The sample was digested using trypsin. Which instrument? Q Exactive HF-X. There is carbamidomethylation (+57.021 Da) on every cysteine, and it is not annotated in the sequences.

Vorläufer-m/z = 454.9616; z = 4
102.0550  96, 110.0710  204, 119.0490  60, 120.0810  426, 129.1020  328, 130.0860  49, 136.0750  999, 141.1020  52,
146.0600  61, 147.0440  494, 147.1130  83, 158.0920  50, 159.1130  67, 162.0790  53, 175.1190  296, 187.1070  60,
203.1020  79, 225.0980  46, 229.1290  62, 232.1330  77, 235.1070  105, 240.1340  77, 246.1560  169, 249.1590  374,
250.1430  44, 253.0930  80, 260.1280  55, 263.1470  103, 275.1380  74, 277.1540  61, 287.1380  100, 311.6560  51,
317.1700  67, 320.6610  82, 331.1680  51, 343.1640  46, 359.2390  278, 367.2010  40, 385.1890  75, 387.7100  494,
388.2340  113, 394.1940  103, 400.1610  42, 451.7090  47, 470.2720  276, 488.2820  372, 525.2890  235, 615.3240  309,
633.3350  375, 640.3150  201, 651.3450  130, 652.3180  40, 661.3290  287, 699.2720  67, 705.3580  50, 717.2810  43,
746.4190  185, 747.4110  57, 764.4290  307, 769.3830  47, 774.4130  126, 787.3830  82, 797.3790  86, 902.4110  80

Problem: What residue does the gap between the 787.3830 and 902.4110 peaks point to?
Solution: They sit 115.0280 apart, and that matches aspartate (D) (residue mass 115.0269).

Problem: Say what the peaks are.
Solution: 175.1190 -> y1 +R; 388.2340 -> y3 +NV; 525.2890 -> y4 +H; 263.1470 -> y4^2+; 640.3150 -> y5 +N(deam); 320.6610 -> y5^2+; 787.3830 -> y6 +F; 394.1940 -> y6^2+; 902.4110 -> y7 +D; 451.7090 -> y7^2+; 717.2810 -> b6; 158.0920 -> y1-NH3; 699.2720 -> b6-H2O; 203.1020 -> a2; 400.1610 -> internal-DHF; 102.0550 -> immonium E; 110.0710 -> immonium H; 120.0810 -> immonium F

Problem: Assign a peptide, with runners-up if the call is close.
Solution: TEDHFSVVDFN(deam)HNVR
Reliability: confident

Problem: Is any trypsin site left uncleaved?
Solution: Zero missed sites.

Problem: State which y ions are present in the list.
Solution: y1, y3, y4, y5, y6 and y7.

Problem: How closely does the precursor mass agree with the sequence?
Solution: Computed m/z 454.9617, giving -0.2 ppm error.